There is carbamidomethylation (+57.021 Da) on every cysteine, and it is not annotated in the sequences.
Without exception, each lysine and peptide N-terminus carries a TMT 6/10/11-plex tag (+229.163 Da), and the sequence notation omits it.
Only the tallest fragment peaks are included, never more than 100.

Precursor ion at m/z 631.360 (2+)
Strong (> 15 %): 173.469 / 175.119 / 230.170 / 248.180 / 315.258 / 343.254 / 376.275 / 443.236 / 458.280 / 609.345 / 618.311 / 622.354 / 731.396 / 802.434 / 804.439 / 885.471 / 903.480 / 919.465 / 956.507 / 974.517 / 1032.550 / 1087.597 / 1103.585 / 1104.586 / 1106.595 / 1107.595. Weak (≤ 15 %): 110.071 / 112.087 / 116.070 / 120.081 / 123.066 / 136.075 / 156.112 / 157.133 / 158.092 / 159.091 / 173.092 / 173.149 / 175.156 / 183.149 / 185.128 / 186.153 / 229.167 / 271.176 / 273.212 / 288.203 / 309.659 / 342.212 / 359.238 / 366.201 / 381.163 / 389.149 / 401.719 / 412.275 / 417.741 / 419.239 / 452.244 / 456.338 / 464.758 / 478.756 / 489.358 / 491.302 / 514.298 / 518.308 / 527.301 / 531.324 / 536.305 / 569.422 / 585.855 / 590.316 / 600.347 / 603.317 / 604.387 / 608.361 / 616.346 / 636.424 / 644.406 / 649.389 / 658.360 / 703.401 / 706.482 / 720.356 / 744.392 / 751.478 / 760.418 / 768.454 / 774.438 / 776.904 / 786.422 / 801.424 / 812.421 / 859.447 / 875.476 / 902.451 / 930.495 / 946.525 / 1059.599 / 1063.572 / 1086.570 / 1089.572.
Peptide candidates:
  IDCLATALR 0.99
PTMs: only the fixed ones | Elemental formula: C51[13C]4H97N14[15N]O16S | Monoisotopic mass: 1260.7063 Da | Share of listed intensity explained: 53% | Protein: Sec39 domain-containing protein (CTHT_0065010, G0SG47) | Residues: 662-670 | Organism: Chaetomium thermophilum | Observed mass: 1260.705 Da | Order not shown by the fragments: none
Annotation:
m/z 112.09: immonium R-NH3
m/z 157.13: internal LA-CO
m/z 158.09: y1-NH3
m/z 173.09: internal AT
m/z 175.12: y1
m/z 185.13: internal LA
m/z 230.17: intact tag
m/z 271.18: y2-NH3
m/z 288.20: y2
m/z 315.26: a1
m/z 342.21: y3-NH3
m/z 343.25: b1
m/z 359.24: y3
m/z 389.15: internal DCL
m/z 458.28: b2
m/z 514.30: y5-NH3
m/z 531.32: y5
m/z 590.32: a3
m/z 618.31: b3
m/z 622.35: precursor-H2O^2+
m/z 644.41: y6
m/z 703.40: a4
m/z 731.40: b4
m/z 774.44: a5
m/z 786.42: y7-H2O
m/z 802.43: b5
m/z 804.44: y7
m/z 885.47: b6-H2O
m/z 903.48: b6
m/z 919.47: y8
m/z 946.53: a7
m/z 956.51: b7-H2O
m/z 974.52: b7
m/z 1059.60: a8
m/z 1087.60: b8

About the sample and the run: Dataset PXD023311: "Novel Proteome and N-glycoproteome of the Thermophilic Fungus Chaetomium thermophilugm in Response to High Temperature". This sample is of Thermochaetoides thermophila origin. Recorded for this sample: strain: CGMCC 3.17990; material: mycelium; medium: CCM medium; time: 3 days growth; temperature: 30, 50 and 55 °C mixed in one TMT set; fraction: 1. The peptides come from proteins digested with trypsin. Spectra were acquired by HCD fragmentation; the instrument was Q Exactive Plus.